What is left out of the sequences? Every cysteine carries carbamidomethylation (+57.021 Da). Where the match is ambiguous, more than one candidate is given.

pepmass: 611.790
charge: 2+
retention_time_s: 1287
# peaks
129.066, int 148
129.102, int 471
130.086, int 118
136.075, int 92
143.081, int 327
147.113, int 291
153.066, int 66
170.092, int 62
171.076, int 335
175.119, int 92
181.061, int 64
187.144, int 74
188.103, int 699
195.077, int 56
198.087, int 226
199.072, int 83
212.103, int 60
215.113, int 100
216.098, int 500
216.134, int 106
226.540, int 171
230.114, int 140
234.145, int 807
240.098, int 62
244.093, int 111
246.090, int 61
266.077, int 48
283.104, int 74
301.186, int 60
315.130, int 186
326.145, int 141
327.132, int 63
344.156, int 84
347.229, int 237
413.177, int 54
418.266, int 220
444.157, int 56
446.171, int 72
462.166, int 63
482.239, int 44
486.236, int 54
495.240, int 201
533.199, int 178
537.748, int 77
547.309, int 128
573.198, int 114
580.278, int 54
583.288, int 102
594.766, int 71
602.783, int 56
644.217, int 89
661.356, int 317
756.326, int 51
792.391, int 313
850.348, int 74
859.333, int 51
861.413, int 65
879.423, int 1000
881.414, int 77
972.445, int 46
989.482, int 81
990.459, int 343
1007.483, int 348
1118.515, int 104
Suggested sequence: NTQSMNEAISK (0.99)
Monoisotopic mass: 1221.5660 Da; Explained intensity: 71%; Cleavages seen: 9 of 10; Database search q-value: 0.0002; From protein: Methyl-accepting chemotaxis protein (Ferpe_1479, H9UDF5); Protein positions: 359-369; Species: Fervidobacterium pennivorans; Residues the ladder does not order: N1-T2
Fragment assignments: 129.102 -> y1-18, 130.086 -> y1-17, 147.113 -> y1, 188.103 -> a2, 198.087 -> b2-18, 199.072 -> b2-17, 212.103 -> int. TQ-18, 216.098 -> b2, 216.134 -> y2-18, 230.114 -> int. TQ, 234.145 -> y2, 244.093 -> int. NE, 246.090 -> int. MN, 315.130 -> int. NEA, 326.145 -> b3-18, 327.132 -> b3-17, 344.156 -> b3, 347.229 -> y3, 413.177 -> b4-18, 418.266 -> y4, 446.171 -> int. MNEA, 462.166 -> int. SMNE, 495.240 -> y9-18^2, 547.309 -> y5, 602.783 -> prec-18^2, 661.356 -> y6, 792.391 -> y7, 859.333 -> b8-17, 861.413 -> y8-18, 879.423 -> y8, 990.459 -> y9-17, 1007.483 -> y9

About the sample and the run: The sample derives from Fervidobacterium pennivorans DSM 9078. The sample: strain: DSM 9078; genome: CP003260. Digest: trypsin. Instrument = Orbitrap Exploris 480.